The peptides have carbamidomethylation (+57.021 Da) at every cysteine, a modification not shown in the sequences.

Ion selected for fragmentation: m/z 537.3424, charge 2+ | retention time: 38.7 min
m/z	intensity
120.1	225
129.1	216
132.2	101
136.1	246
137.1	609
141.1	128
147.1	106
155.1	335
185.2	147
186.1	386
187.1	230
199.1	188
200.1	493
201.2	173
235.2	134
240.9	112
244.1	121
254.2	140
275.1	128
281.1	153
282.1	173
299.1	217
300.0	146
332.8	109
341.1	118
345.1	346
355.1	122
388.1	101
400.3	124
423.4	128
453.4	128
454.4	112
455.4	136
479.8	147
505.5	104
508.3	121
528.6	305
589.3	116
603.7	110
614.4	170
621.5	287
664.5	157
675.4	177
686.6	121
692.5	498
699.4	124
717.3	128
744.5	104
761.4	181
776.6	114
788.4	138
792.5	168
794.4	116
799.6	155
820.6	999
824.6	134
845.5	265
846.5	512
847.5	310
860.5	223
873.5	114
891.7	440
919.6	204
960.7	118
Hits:
* IR[Label:13C(6)15N(4)]DILAQVK[Label:13C(6)15N(2)] - 99%
Mods: a heavy SILAC label on R2 and a heavy SILAC label on K9; Chemical formula: C35[13C]12H86N8[15N]6O13; Theoretical neutral mass: 1072.6723 Da; Precursor error: -2.0 ppm; Share of listed intensity explained: 31%; Backbone bonds with an ion: 6 of 8; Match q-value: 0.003; Measured neutral mass: 1072.670 Da; Order taken from the database: R2-I4
Peak assignments: b7 820.6, y1-H2O 137.1, b6 692.5, y1 155.1, prec-H2O 2+ 528.6, b5 621.5, b8 919.6, b6-NH3 675.4, y2 254.2, y4 453.4, b4 508.3, y8 960.7, y7-H2O 776.6

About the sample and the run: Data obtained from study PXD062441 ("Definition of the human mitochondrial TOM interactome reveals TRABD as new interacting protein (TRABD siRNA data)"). The sample is from Homo sapiens. The sample: strain: HEK293 Flp-In T-REx; material: whole cell lysate; medium: SILAC DMEM high glucose with 10% dialyzed FBS; time: 72 h after siRNA transfection; silac mix: TRABD siRNA versus non-targeting siRNA. The digestion used trypsin. Spectra from Orbitrap Ascend, fragmentation method HCD. MS2 resolution: low (0.5 m/z tolerance).